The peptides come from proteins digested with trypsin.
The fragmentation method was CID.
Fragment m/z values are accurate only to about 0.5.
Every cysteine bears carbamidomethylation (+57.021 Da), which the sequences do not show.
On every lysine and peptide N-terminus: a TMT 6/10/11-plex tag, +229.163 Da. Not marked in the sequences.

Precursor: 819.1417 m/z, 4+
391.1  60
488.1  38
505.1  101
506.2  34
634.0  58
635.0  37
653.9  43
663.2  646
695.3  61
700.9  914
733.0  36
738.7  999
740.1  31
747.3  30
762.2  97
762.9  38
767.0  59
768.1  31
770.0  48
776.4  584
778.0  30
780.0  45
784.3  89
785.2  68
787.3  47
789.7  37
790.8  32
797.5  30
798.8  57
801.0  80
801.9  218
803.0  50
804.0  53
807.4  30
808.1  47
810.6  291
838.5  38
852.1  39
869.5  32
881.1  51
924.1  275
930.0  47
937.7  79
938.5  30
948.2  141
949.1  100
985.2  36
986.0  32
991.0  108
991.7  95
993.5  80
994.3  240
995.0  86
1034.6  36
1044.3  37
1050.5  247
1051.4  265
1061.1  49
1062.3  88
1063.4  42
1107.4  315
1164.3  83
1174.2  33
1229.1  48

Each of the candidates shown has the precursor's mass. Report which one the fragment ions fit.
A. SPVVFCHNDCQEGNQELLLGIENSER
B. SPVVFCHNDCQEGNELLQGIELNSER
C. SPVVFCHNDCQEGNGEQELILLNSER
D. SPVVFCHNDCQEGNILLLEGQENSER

SPVVFCHNDCQEGNILLLEGQENSER, listed as D. Matched b and y ions stand at 12 for A, 10 for B, 9 for C and 17 for D.

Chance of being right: 99%
Peak identities:
700.9,y12++
1107.4,b17++
1050.5,b16++
994.3,b15++
948.2,y8
505.1,y4
949.1,y8 isotope
762.2,y6
995.0,y17++
391.1,y3
634.0,y5
488.1,y4-NH3
506.2,y4 isotope